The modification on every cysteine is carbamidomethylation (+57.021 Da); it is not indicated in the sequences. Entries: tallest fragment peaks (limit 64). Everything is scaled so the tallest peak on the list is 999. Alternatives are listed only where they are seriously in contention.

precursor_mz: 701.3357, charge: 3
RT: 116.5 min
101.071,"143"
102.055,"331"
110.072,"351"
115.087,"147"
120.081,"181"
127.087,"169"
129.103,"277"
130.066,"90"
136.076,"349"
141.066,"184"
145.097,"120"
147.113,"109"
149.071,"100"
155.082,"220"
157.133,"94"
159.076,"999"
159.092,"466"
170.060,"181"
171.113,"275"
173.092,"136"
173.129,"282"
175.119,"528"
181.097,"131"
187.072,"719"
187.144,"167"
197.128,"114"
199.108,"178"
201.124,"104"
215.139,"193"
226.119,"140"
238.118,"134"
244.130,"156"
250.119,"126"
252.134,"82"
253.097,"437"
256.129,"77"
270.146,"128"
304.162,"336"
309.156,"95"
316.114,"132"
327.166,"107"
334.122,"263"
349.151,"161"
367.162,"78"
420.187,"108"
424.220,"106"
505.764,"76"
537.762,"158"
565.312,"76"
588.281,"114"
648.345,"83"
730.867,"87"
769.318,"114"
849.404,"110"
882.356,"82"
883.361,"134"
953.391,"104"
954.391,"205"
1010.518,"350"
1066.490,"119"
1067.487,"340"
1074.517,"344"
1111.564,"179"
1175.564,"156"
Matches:
1) DAEGPTAATITPQHM[Oxidation]LYNR, probable
PTMs: oxidation on M15
Precursor mass error: -2.2 ppm
Intensity explained: 48%
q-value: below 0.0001
Protein match: Dihydroorotase (pyrC_1, A0ABR4RA42)
Observed mass: 2100.985 Da
Annotation: 175.12 y1; 565.31 y4; 849.40 y6; 1074.52 y8; 537.76 y8^2; 1175.56 y9; 588.28 y9^2; 730.87 y12^2; 187.07 b2; 316.11 b3; 648.35 y5-CH4SO; 1010.52 y8-CH4SO; 505.76 y8-CH4SO^2; 1111.56 y9-CH4SO; 159.08 a2; 226.12 internal TAA-H2O; 238.12 internal GPT-H2O; 244.13 internal TAA; 252.13 internal PTA-H2O; 256.13 internal GPT; 270.15 internal PTA; 309.16 internal TPQ-H2O; 327.17 internal TPQ; 101.07 imm(Q); 102.06 imm(E); 110.07 imm(H); 136.08 imm(Y)

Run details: Source organism: Bordetella bronchiseptica. The sample: material: cells; medium: Stainer-Scholte medium. The protein sample was treated with trypsin for digestion. Data were collected on Q Exactive.